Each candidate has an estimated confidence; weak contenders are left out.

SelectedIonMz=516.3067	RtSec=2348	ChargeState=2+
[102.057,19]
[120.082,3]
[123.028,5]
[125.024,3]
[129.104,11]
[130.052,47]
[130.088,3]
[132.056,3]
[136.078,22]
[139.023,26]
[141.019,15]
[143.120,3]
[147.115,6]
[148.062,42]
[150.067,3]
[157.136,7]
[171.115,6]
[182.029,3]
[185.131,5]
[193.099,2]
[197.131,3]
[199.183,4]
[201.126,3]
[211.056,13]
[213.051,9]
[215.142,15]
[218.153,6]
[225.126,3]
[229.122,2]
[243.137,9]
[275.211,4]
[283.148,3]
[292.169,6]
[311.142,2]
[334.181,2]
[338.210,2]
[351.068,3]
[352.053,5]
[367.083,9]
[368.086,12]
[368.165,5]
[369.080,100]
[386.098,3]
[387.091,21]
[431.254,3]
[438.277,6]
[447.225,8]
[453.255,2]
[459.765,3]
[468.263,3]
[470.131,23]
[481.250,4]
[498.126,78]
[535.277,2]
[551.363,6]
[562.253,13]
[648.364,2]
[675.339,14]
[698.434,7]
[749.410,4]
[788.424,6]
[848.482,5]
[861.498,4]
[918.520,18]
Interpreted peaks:
m/z 147.115: y1 +K
m/z 275.211: y2 +K
m/z 438.277: y3 +Y
m/z 551.363: y4 +I
m/z 698.434: y5 +F
m/z 861.498: y6 +Y
m/z 431.254: y6++
m/z 918.520: y7 +G
m/z 459.765: y7++
m/z 171.115: b2 +IG
m/z 334.181: b3 +Y
m/z 481.250: b4 +F
m/z 129.104: y1-H2O
m/z 130.088: y1-NH3
m/z 143.120: a2
m/z 453.255: a4
m/z 120.082: immonium F
m/z 136.078: immonium Y
Ranked matches:
1) IGYFIYKK (prob. 0.90)
Modifications: none
Molecular formula: C53H78N10O11
Monoisotopic mass: 1030.5852 Da
Protein: Carbamoyl-phosphate synthase small subunit (CKN69_01940, A0A5F0MX12)
Protein positions: 349-356
Organism: Carnobacterium divergens
Order not fixed by the main ion series: none
Another precursor seems to contribute: AIVTLTAESK (2+, m/z 516.81): b2 185.131, y5 535.277, y6 648.364, y7 749.410, y8 848.482

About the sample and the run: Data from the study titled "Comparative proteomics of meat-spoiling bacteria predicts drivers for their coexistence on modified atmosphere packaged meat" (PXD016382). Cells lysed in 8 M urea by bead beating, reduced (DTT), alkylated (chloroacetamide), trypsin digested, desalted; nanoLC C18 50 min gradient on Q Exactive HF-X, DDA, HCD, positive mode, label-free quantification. Recorded for this sample: material: bacterial cells; medium: meat simulation medium; time: exponential growth phase. Digestion enzyme: trypsin. Spectra from Q Exactive HF-X, fragmentation method HCD.